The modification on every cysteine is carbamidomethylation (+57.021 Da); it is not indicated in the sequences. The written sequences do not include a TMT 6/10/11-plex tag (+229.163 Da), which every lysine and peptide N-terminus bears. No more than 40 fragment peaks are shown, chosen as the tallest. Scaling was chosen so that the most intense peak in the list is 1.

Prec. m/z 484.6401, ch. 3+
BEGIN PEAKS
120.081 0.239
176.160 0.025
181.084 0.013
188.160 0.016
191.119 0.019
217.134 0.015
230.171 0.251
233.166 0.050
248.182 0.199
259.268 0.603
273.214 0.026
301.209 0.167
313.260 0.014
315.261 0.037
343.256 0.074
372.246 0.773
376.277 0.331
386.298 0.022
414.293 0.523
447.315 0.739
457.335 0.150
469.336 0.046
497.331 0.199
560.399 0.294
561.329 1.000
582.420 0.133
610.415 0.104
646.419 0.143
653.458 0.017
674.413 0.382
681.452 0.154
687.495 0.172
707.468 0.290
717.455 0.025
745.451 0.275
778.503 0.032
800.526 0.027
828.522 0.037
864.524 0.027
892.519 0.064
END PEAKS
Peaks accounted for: 120.081 imm F, 230.171 tag ion, 315.261 a(1), 343.256 b(1), 376.277 y(1), 386.298 a(2), 414.293 b(2), 447.315 y(2), 497.331 b(3)-CH4SO, 560.399 y(3), 561.329 b(3), 610.415 b(4)-CH4SO, 646.419 a(4), 674.413 b(4), 681.452 b(5)-CH4SO, 707.468 y(4), 717.455 a(5), 745.451 b(5), 778.503 y(5), 828.522 b(6)-CH4SO, 864.524 a(6), 892.519 b(6)
Rank 1: LAM(ox)IAFLAK [very high]
Molecular formula: C63[13C]8H120N12[15N]2O15S | Mass error: -0.2 ppm | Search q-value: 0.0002 | Species: Bacillus subtilis | Neutral mass: 1450.898 Da

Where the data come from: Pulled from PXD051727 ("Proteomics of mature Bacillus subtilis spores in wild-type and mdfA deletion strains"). Sample from Bacillus subtilis PY79. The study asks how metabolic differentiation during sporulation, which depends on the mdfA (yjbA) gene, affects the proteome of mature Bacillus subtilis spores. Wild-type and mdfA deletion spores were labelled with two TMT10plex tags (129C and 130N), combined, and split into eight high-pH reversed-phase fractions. Sample details: strain: PY79; material: mature spores; extract: high pH reversed-phase peptide fraction; fraction: 8. Enzyme: trypsin. The instrument used was Orbitrap Fusion.